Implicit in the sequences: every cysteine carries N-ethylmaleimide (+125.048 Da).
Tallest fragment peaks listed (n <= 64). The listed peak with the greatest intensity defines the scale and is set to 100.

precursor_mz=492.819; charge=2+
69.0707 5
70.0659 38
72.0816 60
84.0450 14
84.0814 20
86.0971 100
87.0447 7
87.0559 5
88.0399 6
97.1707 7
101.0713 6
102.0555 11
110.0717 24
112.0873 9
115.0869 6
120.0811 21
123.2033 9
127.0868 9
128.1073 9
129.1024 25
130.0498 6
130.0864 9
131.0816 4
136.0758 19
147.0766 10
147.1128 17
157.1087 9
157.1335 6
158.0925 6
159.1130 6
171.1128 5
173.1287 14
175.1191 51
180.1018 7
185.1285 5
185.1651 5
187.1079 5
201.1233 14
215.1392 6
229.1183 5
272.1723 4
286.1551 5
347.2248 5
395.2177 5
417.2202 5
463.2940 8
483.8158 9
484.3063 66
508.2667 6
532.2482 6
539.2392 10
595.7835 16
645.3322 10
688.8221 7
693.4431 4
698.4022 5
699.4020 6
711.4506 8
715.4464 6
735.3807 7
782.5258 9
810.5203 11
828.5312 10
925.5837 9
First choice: RLLQLSVR (98%)
Calculated mass: 983.6240 Da
Explained intensity: 51%
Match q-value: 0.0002
Assignments:
72.08  immonium V
84.05  immonium Q-NH3
86.10  immonium L/I
101.07  immonium Q
112.09  immonium R-NH3
157.11  y1-H2O
158.09  y1-NH3
159.11  int SV-CO
173.13  int LS-CO
175.12  y1
187.11  int SV
201.12  int LS
347.22  b6-H2O++
483.82  p-H2O++
484.31  p-NH3++
693.44  b6-H2O
711.45  b6
715.45  y6
782.53  a7
810.52  b7
828.53  y7

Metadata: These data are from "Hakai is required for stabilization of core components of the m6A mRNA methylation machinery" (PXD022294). The sample derives from Drosophila melanogaster. Recorded for this sample: strain: S2R+; material: cells; genotype: control knockdown (lacZ dsRNA). Peptides were generated by digestion with trypsin. The fragmentation method was HCD, and the measurements were made on Q Exactive Plus.